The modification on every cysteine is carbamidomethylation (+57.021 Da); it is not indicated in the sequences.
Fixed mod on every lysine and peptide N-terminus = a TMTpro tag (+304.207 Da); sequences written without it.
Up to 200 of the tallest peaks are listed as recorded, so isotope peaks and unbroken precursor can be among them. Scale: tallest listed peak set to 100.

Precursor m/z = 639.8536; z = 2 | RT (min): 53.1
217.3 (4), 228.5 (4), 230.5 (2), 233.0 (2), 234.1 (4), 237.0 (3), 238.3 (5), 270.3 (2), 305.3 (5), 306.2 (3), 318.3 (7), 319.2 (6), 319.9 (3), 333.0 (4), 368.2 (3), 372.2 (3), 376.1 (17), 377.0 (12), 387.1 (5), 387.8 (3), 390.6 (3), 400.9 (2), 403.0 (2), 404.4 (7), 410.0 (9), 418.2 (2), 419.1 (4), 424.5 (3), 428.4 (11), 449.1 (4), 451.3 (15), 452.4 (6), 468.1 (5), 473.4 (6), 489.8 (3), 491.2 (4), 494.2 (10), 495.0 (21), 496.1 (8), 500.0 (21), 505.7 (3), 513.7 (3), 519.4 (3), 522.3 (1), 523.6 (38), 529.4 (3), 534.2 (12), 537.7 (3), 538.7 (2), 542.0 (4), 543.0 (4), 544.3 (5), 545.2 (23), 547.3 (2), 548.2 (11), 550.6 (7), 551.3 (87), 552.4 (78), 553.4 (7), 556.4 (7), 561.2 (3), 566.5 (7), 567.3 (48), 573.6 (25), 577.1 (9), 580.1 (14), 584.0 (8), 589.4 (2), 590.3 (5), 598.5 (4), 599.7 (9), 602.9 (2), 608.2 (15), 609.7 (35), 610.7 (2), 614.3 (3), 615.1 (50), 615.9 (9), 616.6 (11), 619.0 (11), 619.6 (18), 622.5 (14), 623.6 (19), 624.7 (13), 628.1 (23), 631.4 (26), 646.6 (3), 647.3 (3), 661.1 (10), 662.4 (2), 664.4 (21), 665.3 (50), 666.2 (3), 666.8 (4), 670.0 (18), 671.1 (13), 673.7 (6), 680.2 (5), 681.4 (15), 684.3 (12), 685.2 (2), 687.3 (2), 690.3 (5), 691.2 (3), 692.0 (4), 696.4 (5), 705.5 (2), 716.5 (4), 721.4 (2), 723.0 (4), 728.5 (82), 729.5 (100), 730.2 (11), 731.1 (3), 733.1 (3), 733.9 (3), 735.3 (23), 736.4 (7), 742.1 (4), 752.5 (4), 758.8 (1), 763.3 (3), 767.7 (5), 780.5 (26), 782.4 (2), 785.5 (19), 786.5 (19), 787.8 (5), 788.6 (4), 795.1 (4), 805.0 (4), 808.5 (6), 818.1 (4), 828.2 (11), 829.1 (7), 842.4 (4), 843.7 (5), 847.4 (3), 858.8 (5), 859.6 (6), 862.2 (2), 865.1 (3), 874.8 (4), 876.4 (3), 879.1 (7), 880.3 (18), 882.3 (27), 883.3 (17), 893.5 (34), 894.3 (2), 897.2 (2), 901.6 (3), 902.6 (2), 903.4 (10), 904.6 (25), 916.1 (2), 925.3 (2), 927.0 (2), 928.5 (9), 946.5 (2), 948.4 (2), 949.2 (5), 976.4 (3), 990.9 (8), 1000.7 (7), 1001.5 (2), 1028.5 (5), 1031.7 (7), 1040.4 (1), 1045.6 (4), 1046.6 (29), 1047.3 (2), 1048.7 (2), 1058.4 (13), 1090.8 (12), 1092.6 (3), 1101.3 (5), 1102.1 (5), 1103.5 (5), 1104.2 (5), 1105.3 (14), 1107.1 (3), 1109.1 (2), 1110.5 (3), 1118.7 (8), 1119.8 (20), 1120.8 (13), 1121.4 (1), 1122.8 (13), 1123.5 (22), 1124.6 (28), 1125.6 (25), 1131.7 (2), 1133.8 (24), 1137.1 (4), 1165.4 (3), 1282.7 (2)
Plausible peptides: {"APAAIGPYSQ": 0.99}
Chemical formula: C52[13C]7H92N12[15N]2O17; Error: -1.1 ppm; Cleavages seen: 7 of 9; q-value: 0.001; Protein match: 2-iminobutanoate/2-iminopropanoate deaminase (Rida, P52760); Location: 14-23; Organism: Mus musculus; Residues whose order the peaks leave open: P7-Y8, S9-Q10
Peak assignments: 234.1 -> y_2; 376.1 -> b_1; 473.4 -> b_2; 494.2 -> y_4; 551.3 -> y_5; 615.1 -> b_4; 664.4 -> y_6; 728.5 -> b_5; 735.3 -> y_7; 736.4 -> y_7 isotope; 785.5 -> b_6; 903.4 -> y_9; 1045.6 -> b_8

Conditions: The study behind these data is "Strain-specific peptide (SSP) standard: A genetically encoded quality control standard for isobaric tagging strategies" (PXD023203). Source organism: Mus musculus. Sample conditions: material: liver; mixed channels: liver from 8 mouse strains (129S1/SvImJ, A/J, C57BL/6J, CAST/EiJ, NOD/ShiLtJ, NZO/HlLtJ, PWK/PhJ, WSB/EiJ). The digestion used trypsin. Run on Orbitrap Eclipse, fragmented with CID. Low-resolution MS/MS; allow 0.5 m/z on fragment masses.